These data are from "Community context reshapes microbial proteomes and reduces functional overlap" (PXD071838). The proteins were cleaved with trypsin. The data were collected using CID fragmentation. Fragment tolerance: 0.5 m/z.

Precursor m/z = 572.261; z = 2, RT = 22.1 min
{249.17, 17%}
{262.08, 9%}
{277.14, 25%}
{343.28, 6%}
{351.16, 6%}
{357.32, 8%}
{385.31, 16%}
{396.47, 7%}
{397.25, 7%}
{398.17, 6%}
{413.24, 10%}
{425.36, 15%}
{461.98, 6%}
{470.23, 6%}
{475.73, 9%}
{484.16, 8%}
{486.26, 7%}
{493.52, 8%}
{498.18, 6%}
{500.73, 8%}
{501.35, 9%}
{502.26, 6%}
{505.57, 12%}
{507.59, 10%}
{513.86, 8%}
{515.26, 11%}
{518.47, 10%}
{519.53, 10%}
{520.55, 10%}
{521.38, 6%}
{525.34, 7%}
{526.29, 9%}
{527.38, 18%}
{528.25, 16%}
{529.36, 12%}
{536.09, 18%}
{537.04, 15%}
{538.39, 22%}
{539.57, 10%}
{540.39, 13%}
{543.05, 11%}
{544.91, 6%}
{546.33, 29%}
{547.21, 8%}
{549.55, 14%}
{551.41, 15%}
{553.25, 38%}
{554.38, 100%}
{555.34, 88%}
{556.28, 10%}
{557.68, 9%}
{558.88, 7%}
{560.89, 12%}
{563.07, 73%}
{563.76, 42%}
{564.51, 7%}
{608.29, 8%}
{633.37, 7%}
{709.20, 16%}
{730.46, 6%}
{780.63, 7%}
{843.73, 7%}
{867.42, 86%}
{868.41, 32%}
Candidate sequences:
- YLSATDSDSGK (0.98)
Modified residues: none | Elemental formula: C47H74N12O21 | Theoretical neutral mass: 1142.5091 Da | Matched intensity: 27% | Source protein: ECF transporter S component (SAMN02745229_01655, A0A1M5YP23) | Position in protein: 179-189 | Species: Butyrivibrio fibrisolvens | Neutral mass: 1142.507 Da | Order not shown by the fragments: Y1-L2, S3-A4, D6-K11
Assigned peaks: {"y6": 608.29, "y7": 709.20, "y9": 867.42, "b2": 277.14, "b5": 536.09, "b6-H2O": 633.37, "a2": 249.17, "prec-H2O++": 563.07, "y9 isotope": 868.41}